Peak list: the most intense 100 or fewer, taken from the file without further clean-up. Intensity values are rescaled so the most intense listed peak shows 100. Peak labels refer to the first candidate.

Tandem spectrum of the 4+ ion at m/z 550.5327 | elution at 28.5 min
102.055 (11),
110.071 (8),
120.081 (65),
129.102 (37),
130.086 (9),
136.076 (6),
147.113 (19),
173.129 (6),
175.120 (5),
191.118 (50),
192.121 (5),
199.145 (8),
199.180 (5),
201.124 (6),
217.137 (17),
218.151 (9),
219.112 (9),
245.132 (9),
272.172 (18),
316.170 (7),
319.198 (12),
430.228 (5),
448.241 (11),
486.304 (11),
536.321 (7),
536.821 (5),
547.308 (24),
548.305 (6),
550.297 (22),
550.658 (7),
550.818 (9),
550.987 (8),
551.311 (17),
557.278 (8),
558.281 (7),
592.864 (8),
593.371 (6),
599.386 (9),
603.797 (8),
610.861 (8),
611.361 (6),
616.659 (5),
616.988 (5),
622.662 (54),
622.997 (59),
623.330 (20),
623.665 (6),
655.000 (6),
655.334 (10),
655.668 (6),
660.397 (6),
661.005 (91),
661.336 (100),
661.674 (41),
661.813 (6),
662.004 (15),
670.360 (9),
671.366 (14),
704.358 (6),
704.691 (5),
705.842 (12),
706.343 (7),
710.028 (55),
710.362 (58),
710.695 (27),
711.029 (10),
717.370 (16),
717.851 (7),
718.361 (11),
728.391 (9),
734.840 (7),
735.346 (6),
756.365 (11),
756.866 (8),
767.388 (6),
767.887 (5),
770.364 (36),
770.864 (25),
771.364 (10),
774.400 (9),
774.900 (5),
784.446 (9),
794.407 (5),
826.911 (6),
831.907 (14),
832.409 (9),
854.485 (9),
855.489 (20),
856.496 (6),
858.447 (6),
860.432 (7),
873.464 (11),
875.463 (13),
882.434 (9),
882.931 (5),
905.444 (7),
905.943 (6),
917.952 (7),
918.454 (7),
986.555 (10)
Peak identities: 102.06: imm. E, 120.08: imm. F, 129.10: y1-H2O+, 130.09: y1-NH3+, 136.08: imm. Y, 147.11: y1+, 191.12: a2+, 192.12: a2+ M+1, 201.12: y2-NH3+, 218.15: y2+, 219.11: b2+, 319.20: y3+, 430.23: y4-H2O+, 448.24: y4+, 547.31: y5+, 622.66: y16+++, 623.00: y16+++ M+1, 623.33: y16+++ M+2, 623.67: y16+++ M+3, 660.40: y6+, 661.01: y17+++, 661.34: y17+++ M+1, 661.67: y17+++ M+2, 662.00: y17+++ M+3, 705.84: b12++, 706.34: b12++ M+1, 710.03: y18+++, 710.36: y18+++ M+1, 710.70: y18+++ M+2, 711.03: y18+++ M+3, 770.36: b13++, 770.86: b13++ M+1, 771.36: b13++ M+2, 826.91: b14++
Leading candidate: AFDYRAIDRSSQEIVETAK (near certain, 99%)
Elemental formula: C95H151N27O33
Precursor mass error: +2.2 ppm
Share of listed intensity explained: 62%
Bond coverage: 10 of 18
Taxon: Akkermansia muciniphila
Stretches of unproven order: Y4-Q12
Likely interfering peptide: MLALLNGNPR, 2+, precursor 549.81. Ions: 175.12: y1+, 245.13: b2+, 272.17: y2+, 316.17: b3+, 557.28: y5+, 670.36: y6+, 854.49: y8+

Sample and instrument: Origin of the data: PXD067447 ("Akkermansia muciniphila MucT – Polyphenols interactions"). The biological source of the sample is Akkermansia muciniphila ATCC BAA-835. Sample conditions: strain: MucT (ATCC BAA-835); material: cells; medium: basal medium; treatment: vehicle control; time: 12 h. Protease for the digest: trypsin. Tandem mass spectra were obtained on Orbitrap Exploris 480 by means of HCD fragmentation.